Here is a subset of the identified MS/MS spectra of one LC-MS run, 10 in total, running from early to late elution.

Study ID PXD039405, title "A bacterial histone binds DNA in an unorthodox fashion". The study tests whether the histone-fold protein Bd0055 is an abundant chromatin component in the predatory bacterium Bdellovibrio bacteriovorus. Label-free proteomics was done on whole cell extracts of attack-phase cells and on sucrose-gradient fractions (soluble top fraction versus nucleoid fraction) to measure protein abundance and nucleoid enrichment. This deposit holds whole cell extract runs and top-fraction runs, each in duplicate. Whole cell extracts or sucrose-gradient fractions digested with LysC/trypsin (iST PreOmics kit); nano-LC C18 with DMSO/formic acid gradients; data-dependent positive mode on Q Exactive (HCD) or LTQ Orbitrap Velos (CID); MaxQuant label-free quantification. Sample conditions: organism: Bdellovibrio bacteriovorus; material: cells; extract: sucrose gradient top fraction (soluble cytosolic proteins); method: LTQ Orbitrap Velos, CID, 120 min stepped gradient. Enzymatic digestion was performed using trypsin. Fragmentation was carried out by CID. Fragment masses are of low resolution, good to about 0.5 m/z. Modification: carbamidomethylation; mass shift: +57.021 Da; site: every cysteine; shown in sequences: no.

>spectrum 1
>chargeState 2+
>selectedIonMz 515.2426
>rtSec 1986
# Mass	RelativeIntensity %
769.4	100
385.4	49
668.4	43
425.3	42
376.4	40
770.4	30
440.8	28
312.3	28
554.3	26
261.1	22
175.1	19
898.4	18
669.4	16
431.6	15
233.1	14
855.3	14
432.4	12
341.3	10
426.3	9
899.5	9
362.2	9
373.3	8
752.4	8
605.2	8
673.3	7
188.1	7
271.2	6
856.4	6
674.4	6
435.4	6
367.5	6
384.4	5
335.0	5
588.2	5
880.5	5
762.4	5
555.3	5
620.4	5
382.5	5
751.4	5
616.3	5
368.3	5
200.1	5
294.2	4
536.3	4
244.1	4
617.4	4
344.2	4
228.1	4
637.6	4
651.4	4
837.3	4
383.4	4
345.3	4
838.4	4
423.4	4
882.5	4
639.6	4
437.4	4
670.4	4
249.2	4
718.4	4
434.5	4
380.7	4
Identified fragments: y1 +R 175.1 | y2 +H 312.3 | y3 +L 425.3 | y4 +E 554.3 | y5 +N 668.4 | y6 +T 769.4 | y6^2+ 385.4 | y7 +E 898.4 | b2 +ME 261.1 | b3 +T 362.2 | b5 +NE 605.2 | b6 +L 718.4 | b7 +H 855.3 | y2-18 294.2 | y4-18 536.3 | y5-17 651.4 | y6-18 751.4 | y6-17 752.4 | y6-18^2+ 376.4 | y7-18 880.5 | y7-18^2+ 440.8 | b3-18 344.2 | b5-17 588.2 | a2 233.1 | y3 isotope 426.3 | y4 isotope 555.3 | y5 isotope 669.4 | y6 isotope 770.4 | b7 isotope 856.4 | y7 isotope 899.5
Sequences that fit: {"METNELHR": 0.99}

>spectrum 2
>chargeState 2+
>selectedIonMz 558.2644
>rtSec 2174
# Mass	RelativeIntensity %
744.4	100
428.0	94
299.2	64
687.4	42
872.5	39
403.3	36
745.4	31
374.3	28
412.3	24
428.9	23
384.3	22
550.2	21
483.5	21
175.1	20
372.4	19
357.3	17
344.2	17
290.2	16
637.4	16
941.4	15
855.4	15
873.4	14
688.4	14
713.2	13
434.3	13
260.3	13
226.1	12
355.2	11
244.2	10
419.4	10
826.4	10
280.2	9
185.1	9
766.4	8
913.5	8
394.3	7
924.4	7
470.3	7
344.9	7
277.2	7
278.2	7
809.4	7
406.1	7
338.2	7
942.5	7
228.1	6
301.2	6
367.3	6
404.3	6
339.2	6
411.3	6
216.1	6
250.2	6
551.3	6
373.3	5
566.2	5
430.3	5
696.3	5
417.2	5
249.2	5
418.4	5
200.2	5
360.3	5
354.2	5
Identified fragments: y1 +R 175.1 | y2 +D 290.2 | y3 +I 403.3 | y4 +F 550.2 | y5 +H 687.4 | y6 +G 744.4 | y7 +Q 872.5 | b2 +NE 244.2 | b5 +QGH 566.2 | b6 +F 713.2 | b6^2+ 357.3 | b7 +I 826.4 | b8 +D 941.4 | y7-17 855.4 | b2-18 226.1 | b3-18 354.2 | b3-17 355.2 | b4-18 411.3 | b6-17 696.3 | b7-17 809.4 | b8-17 924.4 | a2 216.1 | a8 913.5 | a3 or y5^2+ 344.2 | y3 isotope 404.3 | y4 isotope 551.3 | y5 isotope 688.4 | y6 isotope 745.4 | y7 isotope 873.4 | b8 isotope 942.5
Sequences that fit: {"NEQGHFIDR": 0.99}

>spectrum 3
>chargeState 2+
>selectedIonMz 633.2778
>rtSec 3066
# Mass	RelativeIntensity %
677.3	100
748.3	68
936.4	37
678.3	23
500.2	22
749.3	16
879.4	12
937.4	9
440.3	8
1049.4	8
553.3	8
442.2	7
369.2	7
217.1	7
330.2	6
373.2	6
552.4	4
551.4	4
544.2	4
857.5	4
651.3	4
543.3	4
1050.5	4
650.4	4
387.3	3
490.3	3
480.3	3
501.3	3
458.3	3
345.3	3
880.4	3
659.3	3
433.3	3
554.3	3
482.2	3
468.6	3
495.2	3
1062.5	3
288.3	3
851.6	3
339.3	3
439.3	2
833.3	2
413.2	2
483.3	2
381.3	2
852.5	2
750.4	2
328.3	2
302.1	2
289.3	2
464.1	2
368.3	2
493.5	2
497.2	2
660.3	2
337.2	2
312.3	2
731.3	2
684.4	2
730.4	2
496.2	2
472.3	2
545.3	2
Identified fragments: y4 433.3 | y6 +PM[Oxidation] 677.3 | y7 +A 748.3 | y8 +M 879.4 | y8^2+ 440.3 | y9 +G 936.4 | y10 +L 1049.4 | b2 +SE 217.1 | b3 +L 330.2 | b4 +G 387.3 | b8 833.3 | b10 +ND 1062.5 | y6-18 659.3 | y7-18 730.4 | y7-17 731.3 | b4-18 369.2 | b5-18 500.2 | a5 490.3 | b5-18 isotope 501.3 | y6 isotope 678.3 | y7 isotope 749.3 | y8 isotope 880.4 | y9 isotope 937.4 | y10 isotope 1050.5
Sequences that fit: {"SELGMAPM[Oxidation]NDGK": 0.99}

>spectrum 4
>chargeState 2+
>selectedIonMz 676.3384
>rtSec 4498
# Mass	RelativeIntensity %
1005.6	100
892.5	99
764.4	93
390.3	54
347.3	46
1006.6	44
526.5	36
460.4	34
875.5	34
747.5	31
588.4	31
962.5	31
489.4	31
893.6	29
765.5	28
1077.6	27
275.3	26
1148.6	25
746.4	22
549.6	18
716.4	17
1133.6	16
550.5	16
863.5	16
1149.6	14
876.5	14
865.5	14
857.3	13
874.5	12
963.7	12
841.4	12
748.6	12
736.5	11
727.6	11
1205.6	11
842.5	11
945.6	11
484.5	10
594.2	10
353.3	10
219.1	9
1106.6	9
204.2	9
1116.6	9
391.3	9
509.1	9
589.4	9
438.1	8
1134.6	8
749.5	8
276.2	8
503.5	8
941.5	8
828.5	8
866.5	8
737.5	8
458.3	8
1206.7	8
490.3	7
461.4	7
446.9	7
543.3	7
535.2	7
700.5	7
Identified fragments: y2 +GK 204.2 | y3 +A 275.3 | y4 +D 390.3 | y5 +V 489.4 | y7 +QM[Oxidation] 764.4 | y8 +Q 892.5 | y8^2+ 446.9 | y9 +L 1005.6 | y9^2+ 503.5 | y10 +Q 1133.6 | b2 +AF 219.1 | b3 +Q 347.3 | b4 +L 460.4 | b5 +Q 588.4 | b6 +Q 716.4 | b7 +M[Oxidation] 863.5 | b8 +V 962.5 | b9 +D 1077.6 | b10 +A 1148.6 | b11 +G 1205.6 | y7-18 746.4 | y8-18 874.5 | y8-17 875.5 | y10-17 1116.6 | b8-17 945.6 | y4 isotope 391.3 | b4 isotope 461.4 | y5 isotope 490.3 | b5 isotope 589.4 | y7 isotope 765.5 | y8-17 isotope 876.5 | y8 isotope 893.6 | b8 isotope 963.7 | y9 isotope 1006.6 | y10 isotope 1134.6 | b10 isotope 1149.6 | b11 isotope 1206.7
Sequences that fit: {"AFQLQQM[Oxidation]VDAGK": 0.99}

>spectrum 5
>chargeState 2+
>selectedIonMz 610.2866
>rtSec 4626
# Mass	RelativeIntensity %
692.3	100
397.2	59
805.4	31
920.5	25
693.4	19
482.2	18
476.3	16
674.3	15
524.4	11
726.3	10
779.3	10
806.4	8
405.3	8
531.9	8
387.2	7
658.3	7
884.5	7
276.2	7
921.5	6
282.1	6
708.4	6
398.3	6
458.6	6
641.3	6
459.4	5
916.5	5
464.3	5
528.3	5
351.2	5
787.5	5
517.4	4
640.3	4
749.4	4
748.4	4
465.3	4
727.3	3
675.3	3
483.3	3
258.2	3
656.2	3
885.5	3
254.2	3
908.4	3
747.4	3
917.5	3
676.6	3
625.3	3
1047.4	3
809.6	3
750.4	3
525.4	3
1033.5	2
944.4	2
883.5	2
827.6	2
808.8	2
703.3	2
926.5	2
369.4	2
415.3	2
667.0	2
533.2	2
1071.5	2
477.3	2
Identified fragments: y2 +EK 276.2 | y3 +E 405.3 | y4 +A 476.3 | y6 +DT 692.3 | y7 +L 805.4 | y8 +D 920.5 | y9 +L 1033.5 | b4 415.3 | b5 +L 528.3 | b9 944.4 | y2-18 258.2 | y6-18 674.3 | b3-18 282.1 | b4-18 397.2 | b6-18 625.3 | b7-18 726.3 | b9-18 926.5 | a9 916.5 | b4-18 isotope 398.3 | y4 isotope 477.3 | y6 isotope 693.4 | b7-18 isotope 727.3 | y7 isotope 806.4 | y8 isotope 921.5
Sequences that fit: {"EGLDLDTAEEK": 0.99}

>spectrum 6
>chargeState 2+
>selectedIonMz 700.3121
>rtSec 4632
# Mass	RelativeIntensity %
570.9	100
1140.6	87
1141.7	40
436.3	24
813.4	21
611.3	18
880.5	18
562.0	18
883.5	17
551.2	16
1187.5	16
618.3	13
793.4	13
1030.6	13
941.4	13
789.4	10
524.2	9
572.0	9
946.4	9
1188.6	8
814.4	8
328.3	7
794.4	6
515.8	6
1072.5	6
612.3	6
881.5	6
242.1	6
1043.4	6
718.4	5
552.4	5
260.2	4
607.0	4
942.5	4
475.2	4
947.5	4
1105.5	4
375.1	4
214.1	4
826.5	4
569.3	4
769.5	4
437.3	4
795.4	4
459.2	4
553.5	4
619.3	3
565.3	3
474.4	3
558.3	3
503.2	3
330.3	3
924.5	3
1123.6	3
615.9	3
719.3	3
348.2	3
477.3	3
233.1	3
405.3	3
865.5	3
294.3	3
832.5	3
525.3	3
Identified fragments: y2 +M[Oxidation]K 294.3 | y4 +TE 524.2 | y5 +S 611.3 | y7 +MA 813.4 | y8 +Q 941.4 | y9 +M 1072.5 | y10 +D 1187.5 | b3 +VLD 328.3 | b4 +M 459.2 | b6 +QM 718.4 | b7 +A 789.4 | y8-17 924.5 | b5-18 569.3 | y4 isotope 525.3 | y5 isotope 612.3 | b6 isotope 719.3 | y7 isotope 814.4 | y8 isotope 942.5 | y10 isotope 1188.6
Sequences that fit: {"VLDMQMASTEM[Oxidation]K": 0.90, "QMPYSELDSSSR": 0.05}
More than one sequence is compatible with the scan.

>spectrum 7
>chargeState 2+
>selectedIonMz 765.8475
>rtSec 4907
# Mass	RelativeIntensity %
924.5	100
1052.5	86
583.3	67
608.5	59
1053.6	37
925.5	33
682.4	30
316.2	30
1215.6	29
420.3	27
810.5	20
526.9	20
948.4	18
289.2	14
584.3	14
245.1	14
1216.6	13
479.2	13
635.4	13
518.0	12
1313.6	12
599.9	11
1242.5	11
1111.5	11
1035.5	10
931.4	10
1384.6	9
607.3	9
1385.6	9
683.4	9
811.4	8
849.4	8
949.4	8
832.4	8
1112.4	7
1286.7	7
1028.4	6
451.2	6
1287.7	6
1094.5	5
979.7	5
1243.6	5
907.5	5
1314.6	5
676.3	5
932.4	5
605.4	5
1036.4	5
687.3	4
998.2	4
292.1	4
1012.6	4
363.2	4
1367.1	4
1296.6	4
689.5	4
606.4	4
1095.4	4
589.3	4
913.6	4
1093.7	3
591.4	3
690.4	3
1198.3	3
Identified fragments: y3 +AAK 289.2 | y4 +M 420.3 | y5 +Y 583.3 | y6 +V 682.4 | y7 +Q 810.5 | y8 +N 924.5 | y9 +Q 1052.5 | y9^2+ 526.9 | y10 +Y 1215.6 | y10^2+ 608.5 | y11 +A 1286.7 | b2 +DE 245.1 | b3 +A 316.2 | b4 +Y 479.2 | b5 +Q 607.3 | b7 +NQ 849.4 | b8 +V 948.4 | b9 +Y 1111.5 | b10 +M 1242.5 | b11 +A 1313.6 | b12 +A 1384.6 | y8-17 907.5 | y9-17 1035.5 | b5-18 589.3 | b7-17 832.4 | b8-17 931.4 | b9-17 1094.5 | b11-17 1296.6 | a4 451.2 | y5 isotope 584.3 | y6 isotope 683.4 | y7 isotope 811.4 | y8 isotope 925.5 | b8-17 isotope 932.4 | b8 isotope 949.4 | y9-17 isotope 1036.4 | y9 isotope 1053.6 | b9-17 isotope 1095.4 | b9 isotope 1112.4 | y10 isotope 1216.6 | b10 isotope 1243.6 | y11 isotope 1287.7 | b11 isotope 1314.6 | b12 isotope 1385.6
Sequences that fit: {"DEAYQNQVYMAAK": 0.99}

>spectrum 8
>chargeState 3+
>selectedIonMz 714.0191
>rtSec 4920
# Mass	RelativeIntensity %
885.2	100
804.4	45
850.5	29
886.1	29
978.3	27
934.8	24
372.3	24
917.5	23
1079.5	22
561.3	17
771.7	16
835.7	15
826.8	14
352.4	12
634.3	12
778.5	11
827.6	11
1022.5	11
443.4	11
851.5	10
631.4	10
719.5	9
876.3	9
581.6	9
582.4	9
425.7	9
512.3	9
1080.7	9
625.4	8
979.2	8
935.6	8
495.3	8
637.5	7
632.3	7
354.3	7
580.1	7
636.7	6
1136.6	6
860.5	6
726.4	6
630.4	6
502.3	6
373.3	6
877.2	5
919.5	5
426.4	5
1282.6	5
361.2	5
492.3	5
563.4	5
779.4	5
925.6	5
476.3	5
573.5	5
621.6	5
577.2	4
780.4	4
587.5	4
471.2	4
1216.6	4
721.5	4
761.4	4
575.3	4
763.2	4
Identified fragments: y4 443.4 | y6^2+ +PY 352.4 | y7 +F 850.5 | y13^2+ 771.7 | y14^2+ +Q 835.7 | y16^2+ +VV 934.8 | y17^2+ +S 978.3 | b6 471.2 | b14^2+ 719.5 | y3 or b5 372.3 | y15^2+ or b17^2+ 885.2 | y7 isotope 851.5
Sequences that fit: {"GGASVVQHPEEAQFPYAPQK": 0.90}

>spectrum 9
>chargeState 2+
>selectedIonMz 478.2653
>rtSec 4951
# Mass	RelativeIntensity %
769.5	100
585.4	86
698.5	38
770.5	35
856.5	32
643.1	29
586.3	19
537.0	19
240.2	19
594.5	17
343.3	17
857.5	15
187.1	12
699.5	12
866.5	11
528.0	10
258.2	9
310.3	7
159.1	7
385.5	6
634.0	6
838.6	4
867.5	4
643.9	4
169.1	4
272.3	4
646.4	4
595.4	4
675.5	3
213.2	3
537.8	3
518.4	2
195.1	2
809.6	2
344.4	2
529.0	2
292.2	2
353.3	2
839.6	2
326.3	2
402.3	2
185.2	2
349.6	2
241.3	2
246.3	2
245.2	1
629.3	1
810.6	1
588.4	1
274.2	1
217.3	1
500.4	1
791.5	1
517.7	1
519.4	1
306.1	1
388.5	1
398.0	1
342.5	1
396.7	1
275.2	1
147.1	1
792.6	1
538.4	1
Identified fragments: y2 +YK 310.3 | y4 +FQ 585.4 | y5 +L 698.5 | y6 +A 769.5 | y6^2+ 385.5 | y7 +S 856.5 | b2 +VS 187.1 | b3 +A 258.2 | b5 +LF 518.4 | b6 +Q 646.4 | b7 +Y 809.6 | y2-18 292.2 | y7-18 838.6 | b2-18 169.1 | b3-18 240.2 | b4-18 353.3 | a2 159.1 | a4 343.3 | y4 isotope 586.3 | y5 isotope 699.5 | y6 isotope 770.5 | b7 isotope 810.6 | y7-18 isotope 839.6 | y7 isotope 857.5
Sequences that fit: {"VSALFQYK": 0.99}

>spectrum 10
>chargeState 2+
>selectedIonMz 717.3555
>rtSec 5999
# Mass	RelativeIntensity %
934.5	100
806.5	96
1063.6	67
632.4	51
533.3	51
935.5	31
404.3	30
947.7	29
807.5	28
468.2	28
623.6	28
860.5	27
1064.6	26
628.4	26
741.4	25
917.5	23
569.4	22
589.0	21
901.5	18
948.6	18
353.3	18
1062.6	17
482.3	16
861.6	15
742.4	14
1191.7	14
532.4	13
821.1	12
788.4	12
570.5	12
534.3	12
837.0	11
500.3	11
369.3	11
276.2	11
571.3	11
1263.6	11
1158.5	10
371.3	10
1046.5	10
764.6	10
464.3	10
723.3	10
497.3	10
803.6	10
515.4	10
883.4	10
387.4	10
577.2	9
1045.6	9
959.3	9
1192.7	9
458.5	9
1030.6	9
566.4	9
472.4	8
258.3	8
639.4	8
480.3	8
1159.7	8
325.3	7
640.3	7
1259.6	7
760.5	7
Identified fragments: y2 +TR 276.2 | y3 +Q 404.3 | y4 +E 533.3 | y6 +LC 806.5 | y7 +Q 934.5 | y8 +E 1063.6 | y8^2+ 532.4 | y9^2+ +L 589.0 | y10 +S 1263.6 | y10^2+ 632.4 | b3 +GIS 258.3 | b4 +L 371.3 | b5 +E 500.3 | b6 +Q 628.4 | b7 +L 741.4 | b8 +C 901.5 | b9 +E 1030.6 | b10 +Q 1158.5 | b11 +T 1259.6 | y7-17 917.5 | y8-18 1045.6 | y8-17 1046.5 | b4-18 353.3 | b5-18 482.3 | a5 472.4 | y4 isotope 534.3 | b7 isotope 742.4 | y6 isotope 807.5 | y7 isotope 935.5 | y8 isotope 1064.6
Sequences that fit: {"GISLEQLCEQTR": 0.99}